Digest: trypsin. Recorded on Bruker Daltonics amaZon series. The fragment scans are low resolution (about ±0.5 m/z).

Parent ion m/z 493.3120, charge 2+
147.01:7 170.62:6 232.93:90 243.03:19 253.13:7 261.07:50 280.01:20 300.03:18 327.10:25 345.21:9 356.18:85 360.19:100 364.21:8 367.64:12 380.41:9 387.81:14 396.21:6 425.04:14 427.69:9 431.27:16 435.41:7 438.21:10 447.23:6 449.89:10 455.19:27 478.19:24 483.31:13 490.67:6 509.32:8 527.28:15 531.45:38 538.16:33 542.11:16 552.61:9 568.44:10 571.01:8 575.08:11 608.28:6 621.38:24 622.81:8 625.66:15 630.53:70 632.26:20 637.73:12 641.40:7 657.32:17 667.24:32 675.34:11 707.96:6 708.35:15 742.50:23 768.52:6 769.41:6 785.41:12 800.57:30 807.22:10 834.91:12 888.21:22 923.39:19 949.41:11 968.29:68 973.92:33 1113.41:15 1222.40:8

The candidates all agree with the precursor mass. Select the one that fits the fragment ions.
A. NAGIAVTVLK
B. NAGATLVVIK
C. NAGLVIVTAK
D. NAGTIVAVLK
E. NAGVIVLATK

Chosen: C (NAGLVIVTAK). b and y ions that find a matching peak: 7 for A, 4 for B, 10 for C, 3 for D and 6 for E.

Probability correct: 0.99
Peak identities:
y1	147.01
b3	243.03
b4	356.18
b5-17	438.21
b5	455.19
y5	531.45
b6	568.44
y6	630.53
b7	667.24
b8	768.52
y8	800.57